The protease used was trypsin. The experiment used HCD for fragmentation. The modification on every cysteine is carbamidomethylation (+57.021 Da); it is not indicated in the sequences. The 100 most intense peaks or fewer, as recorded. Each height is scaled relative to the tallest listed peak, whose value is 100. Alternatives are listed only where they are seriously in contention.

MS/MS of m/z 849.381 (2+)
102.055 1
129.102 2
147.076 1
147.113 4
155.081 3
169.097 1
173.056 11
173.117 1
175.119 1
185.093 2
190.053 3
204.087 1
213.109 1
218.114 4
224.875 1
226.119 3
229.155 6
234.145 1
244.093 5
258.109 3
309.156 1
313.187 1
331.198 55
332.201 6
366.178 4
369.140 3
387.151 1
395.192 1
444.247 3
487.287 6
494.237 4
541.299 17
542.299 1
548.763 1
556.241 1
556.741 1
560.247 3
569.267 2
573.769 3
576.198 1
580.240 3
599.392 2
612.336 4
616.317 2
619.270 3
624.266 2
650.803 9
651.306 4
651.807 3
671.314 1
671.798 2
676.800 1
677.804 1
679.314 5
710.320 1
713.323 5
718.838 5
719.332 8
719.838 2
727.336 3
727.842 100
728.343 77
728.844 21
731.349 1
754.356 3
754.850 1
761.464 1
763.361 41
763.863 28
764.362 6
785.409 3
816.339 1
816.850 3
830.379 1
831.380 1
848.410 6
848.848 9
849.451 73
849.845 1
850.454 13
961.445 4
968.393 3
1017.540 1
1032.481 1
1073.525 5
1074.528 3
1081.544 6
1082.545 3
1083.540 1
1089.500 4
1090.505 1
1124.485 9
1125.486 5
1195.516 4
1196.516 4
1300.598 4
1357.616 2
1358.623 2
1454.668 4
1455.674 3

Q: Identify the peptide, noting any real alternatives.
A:
  [Carbamyl]-EAPGPNGATEEDGVPSK, 99%

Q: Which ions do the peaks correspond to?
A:
102.06,imm E
129.10,y(1)-H2O
147.11,y(1)
155.08,int PG
169.10,int AP
173.06,b(1)
185.09,int PS
226.12,int APG
234.15,y(2)
244.09,b(2)
313.19,y(3)-H2O
331.20,y(3)
332.20,y(3) 13C
366.18,int PGPN
487.29,y(5)
494.24,int PGPNGA
650.80,y(13)++
651.31,y(13)++ 13C
651.81,y(13)++ 13C2
679.31,y(14)++
718.84,y(15)-H2O++
719.33,y(15)-NH3++
719.84,y(15)-NH3++ 13C
727.84,y(15)++
728.34,y(15)++ 13C
728.84,y(15)++ 13C2
731.35,y(7)
754.36,y(16)-H2O++
763.36,y(16)++
763.86,y(16)++ 13C
764.36,y(16)++ 13C2
961.45,y(9)
1032.48,y(10)
1089.50,y(11)
1090.51,y(11) 13C
1300.60,y(13)
1357.62,y(14)
1358.62,y(14) 13C
1454.67,y(15)
1455.67,y(15) 13C

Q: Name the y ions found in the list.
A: y1, y2, y3, y5, y7, y9, y10, y11, y13, y14, y15 and y16.